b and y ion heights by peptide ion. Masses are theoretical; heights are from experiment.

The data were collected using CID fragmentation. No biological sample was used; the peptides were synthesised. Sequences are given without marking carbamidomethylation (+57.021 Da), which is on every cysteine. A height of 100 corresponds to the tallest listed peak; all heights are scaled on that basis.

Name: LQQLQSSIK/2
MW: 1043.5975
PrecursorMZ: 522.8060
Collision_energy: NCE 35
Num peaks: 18
147.11 1 y1
242.15 30 b2
260.20 1 y2
338.21 1 y6²⁺
347.23 4 y3
370.21 11 b3
402.23 1 y7²⁺
434.26 15 y4
466.26 14 y8²⁺
483.29 7 b4
562.32 15 y5
611.35 6 b5
675.40 23 y6
698.38 3 b6
785.42 3 b7
803.46 100 y7
898.50 6 b8
931.52 1 y8

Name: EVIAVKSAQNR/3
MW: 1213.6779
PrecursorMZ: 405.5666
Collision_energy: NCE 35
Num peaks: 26
145.08 1 y2²⁺
175.12 3 y1
209.11 1 y3²⁺
229.12 2 b2
244.63 1 y4²⁺
288.15 1 y5²⁺
289.16 1 y2
342.20 2 b3
352.20 100 y6²⁺
364.22 1 b7²⁺
401.73 1 y7²⁺
413.24 1 b4
417.22 3 y3
437.25 32 y8²⁺
488.26 4 y4
493.79 61 y9²⁺
512.31 1 b5
520.79 2 b10²⁺
543.32 3 y10²⁺
575.29 6 y5
640.40 1 b6
703.38 1 y6
727.43 1 b7
798.47 1 b8
802.45 1 y7
926.53 1 b9

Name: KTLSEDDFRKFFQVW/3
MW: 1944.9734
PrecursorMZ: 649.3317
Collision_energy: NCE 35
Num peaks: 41
205.10 3 y1
215.64 1 b4²⁺
230.15 1 b2
280.16 1 b5²⁺
304.17 4 y2
343.23 1 b3
395.18 1 b7²⁺
427.73 1 y6²⁺
430.27 1 b4
432.22 1 y3
468.72 4 b8²⁺
505.78 1 y7²⁺
546.77 3 b9²⁺
559.31 1 b5
579.29 88 y4
579.32 88 y8²⁺
636.83 10 y9²⁺
674.34 4 b6
684.35 2 b11²⁺
694.34 4 y10²⁺
726.36 1 y5
757.89 6 b12²⁺
758.86 3 y11²⁺
789.36 57 b7
802.38 11 y12²⁺
821.91 9 b13²⁺
854.46 3 y6
858.92 35 y13²⁺
871.45 45 b14²⁺
909.45 100 y14²⁺
936.43 1 b8
1010.56 1 y7
1092.53 1 b9
1157.63 1 y8
1220.63 1 b10
1272.65 1 y9
1367.70 1 b11
1387.68 1 y10
1514.76 1 b12
1516.72 1 y11
1603.75 1 y12

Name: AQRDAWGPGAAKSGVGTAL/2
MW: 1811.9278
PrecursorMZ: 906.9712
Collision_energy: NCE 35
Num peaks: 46
304.19 1 y3
356.20 8 b3
361.21 1 y4
402.23 2 y9²⁺
460.28 2 y5
466.26 1 y11²⁺
470.23 1 b9²⁺
471.23 35 b4
505.74 2 b10²⁺
517.30 3 y6
541.26 2 b11²⁺
542.27 24 b5
543.30 4 y13²⁺
604.33 8 y7
605.31 3 b12²⁺
636.34 1 y14²⁺
648.83 9 b13²⁺
677.34 6 b14²⁺
726.87 18 b15²⁺
728.35 100 b6
729.37 22 y16²⁺
732.43 24 y8
755.38 6 b16²⁺
785.37 83 b7
803.46 22 y9
805.91 17 b17²⁺
807.42 14 y17²⁺
841.42 34 b18²⁺
871.45 4 y18²⁺
874.50 11 y10
882.42 6 b8
931.52 3 y11
939.44 13 b9
1010.48 67 b10
1028.57 33 y12
1081.52 63 b11
1085.59 49 y13
1209.61 75 b12
1271.67 15 y14
1296.64 11 b13
1342.71 30 y15
1353.67 5 b14
1452.73 4 b15
1457.74 4 y16
1509.76 1 b16
1613.84 1 y17

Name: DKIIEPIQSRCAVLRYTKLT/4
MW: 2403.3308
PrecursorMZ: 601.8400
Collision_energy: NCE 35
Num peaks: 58
179.11 1 b3²⁺
181.13 1 y3²⁺
233.15 6 y2
244.13 30 b2
261.16 1 y6³⁺
300.17 1 b5²⁺
313.18 1 y5²⁺
348.70 1 b6²⁺
355.55 2 y9³⁺
357.21 40 b3
361.24 1 y3
391.23 1 y6²⁺
394.23 1 b10³⁺
405.24 1 b7²⁺
447.57 1 b11³⁺
447.77 1 y7²⁺
460.93 1 y11³⁺
462.29 1 y4
469.27 2 b8²⁺
470.30 13 b4
471.25 6 b12³⁺
497.31 1 y8²⁺
504.27 1 b13³⁺
532.63 2 y13³⁺
541.97 5 b14³⁺
590.84 5 b10²⁺
594.00 8 b15³⁺
612.84 2 y10²⁺
625.36 4 y5
645.69 100 y16³⁺
648.36 1 b16³⁺
670.85 1 b11²⁺
682.04 24 b17³⁺
690.89 1 y11²⁺
706.37 2 b12²⁺
721.08 3 y18³⁺
724.74 36 b18³⁺
734.41 5 y12²⁺
755.91 6 b13²⁺
762.43 50 b19³⁺
763.78 10 y19³⁺
781.46 3 y6
798.44 8 y13²⁺
809.48 1 b7
812.45 1 b14²⁺
854.98 4 y14²⁺
890.50 1 b15²⁺
894.54 8 y7
903.51 93 y15²⁺
937.54 2 b8
968.03 40 y16²⁺
993.61 1 y8
1022.55 4 b17²⁺
1024.57 4 b9
1024.57 4 y17²⁺
1064.65 1 y9
1086.60 1 b18²⁺
1224.68 1 y10